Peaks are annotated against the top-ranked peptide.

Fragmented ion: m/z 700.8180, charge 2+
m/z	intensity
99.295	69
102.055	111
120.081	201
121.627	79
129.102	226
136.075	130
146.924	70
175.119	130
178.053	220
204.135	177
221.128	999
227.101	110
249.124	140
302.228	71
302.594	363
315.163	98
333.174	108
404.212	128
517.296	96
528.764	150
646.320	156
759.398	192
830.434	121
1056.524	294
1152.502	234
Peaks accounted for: immonium E at 102.055; immonium F at 120.081; y1-H2O at 129.102; immonium Y at 136.075; y2 at 204.135; a2 at 221.128; b2 at 249.124; y3-H2O at 315.163; y3 at 333.174; y4 at 404.212; y5 at 517.296; y7 at 759.398; y10 at 1152.502
Call: TFDDYNQIAEGK
Conf.: 99%
Competing matches: nothing close
Formula: C61H89N15O23
Cleavages seen: 6 of 11
Order not fixed by the main ion series: T1-F2, D3-Y5, N6-Q7, G11-K12

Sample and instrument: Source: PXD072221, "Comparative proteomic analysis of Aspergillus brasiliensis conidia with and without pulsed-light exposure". The sample was prepared from Aspergillus brasiliensis CBS 101740. Conditions of this sample: strain: CBS 101740; material: conidia; treatment: untreated control; dose: 0 J/cm2. enzyme=trypsin. The mass spectrometer used for acquisition was Q Exactive HF.